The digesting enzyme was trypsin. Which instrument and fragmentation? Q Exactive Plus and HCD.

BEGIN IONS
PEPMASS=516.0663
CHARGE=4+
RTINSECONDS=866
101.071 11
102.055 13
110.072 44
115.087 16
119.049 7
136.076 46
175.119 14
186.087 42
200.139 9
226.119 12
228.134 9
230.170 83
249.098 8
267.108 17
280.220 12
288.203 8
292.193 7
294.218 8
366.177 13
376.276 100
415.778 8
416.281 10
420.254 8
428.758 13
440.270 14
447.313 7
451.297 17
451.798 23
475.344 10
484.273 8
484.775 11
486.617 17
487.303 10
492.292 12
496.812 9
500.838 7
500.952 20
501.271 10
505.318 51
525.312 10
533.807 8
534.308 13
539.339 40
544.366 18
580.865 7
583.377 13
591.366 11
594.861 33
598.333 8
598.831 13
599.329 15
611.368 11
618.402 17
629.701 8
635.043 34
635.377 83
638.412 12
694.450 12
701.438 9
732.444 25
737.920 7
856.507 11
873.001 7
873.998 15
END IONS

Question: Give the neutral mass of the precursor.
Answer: 2060.236 Da, obtained as 4 × (m/z − 1.00728).

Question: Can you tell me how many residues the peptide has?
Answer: Its length is 12 residues.

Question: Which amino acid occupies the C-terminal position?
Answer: It is lysine (K).

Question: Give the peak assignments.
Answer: 102.055 is immonium E, 136.076 is immonium Y, 230.170 is cleaved tag, 294.218 is b1++, 376.276 is y1, 428.758 is y6++, 440.270 is b3++, 496.812 is b4++, 591.366 is y3, 594.861 is b6-NH3++, 737.920 is y11++, 856.507 is y6

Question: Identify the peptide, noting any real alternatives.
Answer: [+229.1629]-K[+229.1629]YELGRPPANTK[+229.1629]
Chance of being right: 0.99